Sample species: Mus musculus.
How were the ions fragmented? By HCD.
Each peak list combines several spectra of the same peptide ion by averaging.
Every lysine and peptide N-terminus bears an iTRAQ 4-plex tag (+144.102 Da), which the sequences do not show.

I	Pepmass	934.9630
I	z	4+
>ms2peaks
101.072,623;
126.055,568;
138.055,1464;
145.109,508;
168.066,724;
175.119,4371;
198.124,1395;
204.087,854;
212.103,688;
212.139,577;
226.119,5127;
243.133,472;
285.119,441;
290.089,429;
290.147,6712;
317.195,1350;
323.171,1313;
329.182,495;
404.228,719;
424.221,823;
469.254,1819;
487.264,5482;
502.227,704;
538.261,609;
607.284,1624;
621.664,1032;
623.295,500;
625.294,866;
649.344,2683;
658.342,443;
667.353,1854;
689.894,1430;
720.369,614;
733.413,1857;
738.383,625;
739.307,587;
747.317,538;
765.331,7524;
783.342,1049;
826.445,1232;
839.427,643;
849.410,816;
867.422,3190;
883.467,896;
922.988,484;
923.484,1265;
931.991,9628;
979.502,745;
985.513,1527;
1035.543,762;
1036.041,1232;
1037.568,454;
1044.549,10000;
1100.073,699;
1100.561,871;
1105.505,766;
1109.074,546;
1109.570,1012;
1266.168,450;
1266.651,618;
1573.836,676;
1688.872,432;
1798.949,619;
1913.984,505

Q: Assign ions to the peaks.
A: 101.072 imm(Q), 145.109 whole tag, 175.119 y1, 198.124 int. PQ-CO, 212.103 int. PN, 226.119 int. PQ, 243.133 int. LE, 290.147 y2, 317.195 b2, 323.171 int. PPQ, 404.228 b3, 424.221 int. TPPQ, 487.264 b4-H3PO4, 502.227 y4, 538.261 int. PPQTGG, 621.664 y17(3+), 689.894 y12(2+), 733.413 y13(2+), 765.331 b6-H2O, 783.342 b6, 826.445 y15(2+), 883.467 y16(2+), 922.988 y17-H2O(2+), 923.484 y17-NH3(2+), 931.991 y17(2+), 985.513 y28(3+), 1035.543 y19-H2O(2+), 1036.041 y19-NH3(2+), 1037.568 y9-NH3, 1044.549 y19(2+), 1100.073 y20-H2O(2+), 1100.561 y20-NH3(2+), 1105.505 b9, 1109.074 y20(2+), 1109.570 y20(2+) isotope

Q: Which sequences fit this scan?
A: TAST(+79.97)PTPPQTGGSLEPQPNGESPQVAVIIRPDDR (confidence 95%)